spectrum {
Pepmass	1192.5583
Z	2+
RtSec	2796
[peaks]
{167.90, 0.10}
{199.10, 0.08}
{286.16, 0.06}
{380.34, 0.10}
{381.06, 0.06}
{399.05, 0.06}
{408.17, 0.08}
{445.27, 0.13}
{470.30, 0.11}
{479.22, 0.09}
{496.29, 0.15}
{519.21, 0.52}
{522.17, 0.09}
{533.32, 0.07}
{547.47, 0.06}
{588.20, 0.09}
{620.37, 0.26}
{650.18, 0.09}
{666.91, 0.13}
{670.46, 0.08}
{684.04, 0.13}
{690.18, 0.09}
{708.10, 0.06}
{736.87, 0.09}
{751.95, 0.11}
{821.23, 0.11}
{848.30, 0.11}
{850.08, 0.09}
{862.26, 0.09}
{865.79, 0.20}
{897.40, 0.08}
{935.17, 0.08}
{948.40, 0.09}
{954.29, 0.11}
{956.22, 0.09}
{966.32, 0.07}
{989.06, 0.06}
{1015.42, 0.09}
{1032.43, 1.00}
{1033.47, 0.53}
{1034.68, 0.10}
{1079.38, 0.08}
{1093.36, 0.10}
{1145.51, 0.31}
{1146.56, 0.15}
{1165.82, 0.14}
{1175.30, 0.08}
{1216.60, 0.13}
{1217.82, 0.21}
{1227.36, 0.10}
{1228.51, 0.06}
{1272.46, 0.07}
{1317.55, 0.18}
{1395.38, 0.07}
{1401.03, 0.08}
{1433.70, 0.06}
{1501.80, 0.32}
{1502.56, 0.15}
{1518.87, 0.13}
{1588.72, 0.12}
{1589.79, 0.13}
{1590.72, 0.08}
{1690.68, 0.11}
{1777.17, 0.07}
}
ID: ESVTDYTSPSTALPNNSTPSSTK
Assignment confidence: 99%
PTMs: none | Chemical formula: C99H158N26O42 | Calculated mass: 2383.1027 Da | Mass error: -0.3 ppm | Measured neutral mass: 2383.102 Da
Interpreted peaks: 519.21 y(5), 620.37 y(6), 821.23 y(8), 1032.43 y(10), 1145.51 y(11), 1216.60 y(12), 1317.55 y(13), 1501.80 y(15), 1588.72 y(16), 690.18 y(7)-NH3, 1015.42 y(10)-NH3, 199.10 b(2)-H2O, 399.05 b(4)-H2O, 1033.47 y(10) isotope, 1146.56 y(11) isotope, 1589.79 y(16) isotope

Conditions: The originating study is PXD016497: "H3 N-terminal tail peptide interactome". Sample organism: Xenopus laevis. The sample: material: egg extract; extract: biotinylated H3.3 N-terminal tail peptide pull-down, streptavidin beads. The protease here was trypsin. Acquisition: HCD on Orbitrap Fusion. Fragment masses are of low resolution, good to about 0.5 m/z.